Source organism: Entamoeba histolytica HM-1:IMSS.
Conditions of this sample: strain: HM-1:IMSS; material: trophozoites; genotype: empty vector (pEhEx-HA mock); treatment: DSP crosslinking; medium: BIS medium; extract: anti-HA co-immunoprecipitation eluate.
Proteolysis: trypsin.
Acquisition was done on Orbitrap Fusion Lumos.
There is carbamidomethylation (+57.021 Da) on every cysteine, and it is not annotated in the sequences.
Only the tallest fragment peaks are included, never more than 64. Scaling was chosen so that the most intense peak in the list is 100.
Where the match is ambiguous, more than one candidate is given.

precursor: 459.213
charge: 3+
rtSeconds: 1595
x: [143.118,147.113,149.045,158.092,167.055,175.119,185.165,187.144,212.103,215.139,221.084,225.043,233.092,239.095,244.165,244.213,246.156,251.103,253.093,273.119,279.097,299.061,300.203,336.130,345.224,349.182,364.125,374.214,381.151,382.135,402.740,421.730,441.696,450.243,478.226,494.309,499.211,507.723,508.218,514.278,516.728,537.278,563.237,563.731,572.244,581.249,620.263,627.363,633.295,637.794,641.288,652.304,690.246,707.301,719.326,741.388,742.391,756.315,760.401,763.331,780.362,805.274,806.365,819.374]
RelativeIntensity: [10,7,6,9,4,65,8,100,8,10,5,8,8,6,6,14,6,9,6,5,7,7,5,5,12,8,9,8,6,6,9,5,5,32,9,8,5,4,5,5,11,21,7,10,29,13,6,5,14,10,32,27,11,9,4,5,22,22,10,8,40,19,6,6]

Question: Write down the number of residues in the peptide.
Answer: Length: 11 residues.

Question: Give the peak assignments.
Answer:
y1	175.119
y2	246.156
y3	374.214
y4	537.278
y5	652.304
y6	780.362
y8(2+)	516.728
y9(2+)	581.249
y10(2+)	637.794
b2	215.139
y1-17	158.092
y6-17	763.331
y8-18(2+)	507.723
y8-17(2+)	508.218
y9-18(2+)	572.244
b6-17	707.301
a2	187.144
int(DY-28)	251.103
int(N[Deamidated]H)	253.093
int(DY)	279.097
int(EN[Deamidated]H-18)	364.125
int(N[Deamidated]HQ)	381.151
int(EN[Deamidated]H)	382.135

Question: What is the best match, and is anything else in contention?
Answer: TLEN[Deamidated]HQDYQAR (0.95)

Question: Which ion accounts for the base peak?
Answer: The ion a2 accounts for m/z 187.144: the first 2 residues (TL), charge 1+, minus CO.